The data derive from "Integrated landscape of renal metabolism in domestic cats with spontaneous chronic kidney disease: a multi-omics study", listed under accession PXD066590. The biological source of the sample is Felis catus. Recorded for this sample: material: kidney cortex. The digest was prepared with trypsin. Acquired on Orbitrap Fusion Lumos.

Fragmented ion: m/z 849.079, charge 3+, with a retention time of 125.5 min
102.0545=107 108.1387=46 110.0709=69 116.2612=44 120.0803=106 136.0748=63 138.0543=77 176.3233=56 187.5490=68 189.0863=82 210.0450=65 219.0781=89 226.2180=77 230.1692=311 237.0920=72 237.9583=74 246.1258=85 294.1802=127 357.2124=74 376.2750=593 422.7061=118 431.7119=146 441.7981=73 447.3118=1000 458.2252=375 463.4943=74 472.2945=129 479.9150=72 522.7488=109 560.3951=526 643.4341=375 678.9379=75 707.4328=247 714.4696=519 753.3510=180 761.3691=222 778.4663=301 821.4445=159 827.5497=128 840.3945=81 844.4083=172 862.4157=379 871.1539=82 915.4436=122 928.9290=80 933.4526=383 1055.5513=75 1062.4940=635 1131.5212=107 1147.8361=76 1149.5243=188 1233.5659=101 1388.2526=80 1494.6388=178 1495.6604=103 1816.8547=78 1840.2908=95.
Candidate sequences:
* (tmt)-IEC(cam)ETAESTEDC(cam)IAM(ox)IAK(tmt), 0.99
Modified residues: a TMT 6/10/11-plex tag on the N-terminus, carbamidomethylation on C3, carbamidomethylation on C12, oxidation on M15 and a TMT 6/10/11-plex tag on K18
Formula: C99[13C]8H179N23[15N]2O39S3
Theoretical neutral mass: 2544.2163 Da
Share of listed intensity explained: 67%
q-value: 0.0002
Source protein: Serotransferrin (TF, A0ABI7XZV6)
Precursor neutral mass: 2544.215 Da
Stretches of unproven order: I1-E2, C3-E4, T9-D11, C12-I13
Matched peaks:
  102.0545 E immonium
  189.0863 ST internal
  219.0781 AM(ox) internal
  230.1692 whole tag
  376.2750 y1
  447.3118 y2
  472.2945 b2
  560.3951 y3
  643.4341 y4-CH4SO
  707.4328 y4
  714.4696 y5-CH4SO
  761.3691 b4
  778.4663 y5
  827.5497 y6-CH4SO
  844.4083 b5-H2O
  862.4157 b5
  915.4436 b6-H2O
  933.4526 b6
  1062.4940 b7
  1131.5212 b8-H2O
  1149.5243 b8
  1494.6388 b11